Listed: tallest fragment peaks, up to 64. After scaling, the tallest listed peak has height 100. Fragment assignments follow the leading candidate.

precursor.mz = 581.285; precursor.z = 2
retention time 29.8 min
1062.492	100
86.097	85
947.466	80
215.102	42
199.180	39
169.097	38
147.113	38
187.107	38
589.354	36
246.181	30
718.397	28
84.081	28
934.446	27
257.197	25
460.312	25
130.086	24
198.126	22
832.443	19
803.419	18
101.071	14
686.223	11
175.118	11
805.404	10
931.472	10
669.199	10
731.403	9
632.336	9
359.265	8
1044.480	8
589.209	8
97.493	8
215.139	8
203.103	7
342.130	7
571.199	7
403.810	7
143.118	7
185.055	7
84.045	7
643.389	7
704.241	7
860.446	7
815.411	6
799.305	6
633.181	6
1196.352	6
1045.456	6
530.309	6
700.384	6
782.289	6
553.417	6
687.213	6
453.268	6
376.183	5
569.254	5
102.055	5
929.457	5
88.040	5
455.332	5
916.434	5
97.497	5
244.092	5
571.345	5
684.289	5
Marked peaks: 1062.492 y9 | 86.097 L/I immonium | 947.466 y8 | 215.102 b2 | 147.113 y1 | 187.107 a2 | 589.354 y5 | 246.181 y2 | 718.397 y6 | 84.081 K-NH3 immonium | 460.312 y4 | 130.086 y1-NH3 | 832.443 y7 | 359.265 y3 | 1044.480 y9-H2O | 215.139 int. TI | 84.045 E-H2O immonium | 815.411 y7-NH3 | 700.384 y6-H2O | 102.055 E immonium | 929.457 y8-H2O | 88.040 D immonium | 244.092 int. NE | 571.345 y5-H2O
Top hit: VDDNEETIVK
Confidence: firm
Molecular formula: C48H80N12O21 | Theoretical neutral mass: 1160.5561 Da | Share of listed intensity explained: 61% | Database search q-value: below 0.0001 | Observed mass: 1160.555 Da | Residues the ladder does not order: none

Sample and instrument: Sample source (organism): Schistosoma mansoni. Conditions of this sample: material: esophageal fragment of adult worm; time: adult, 45 days after mouse infection. Cleavage enzyme: trypsin. The instrument was Q Exactive HF.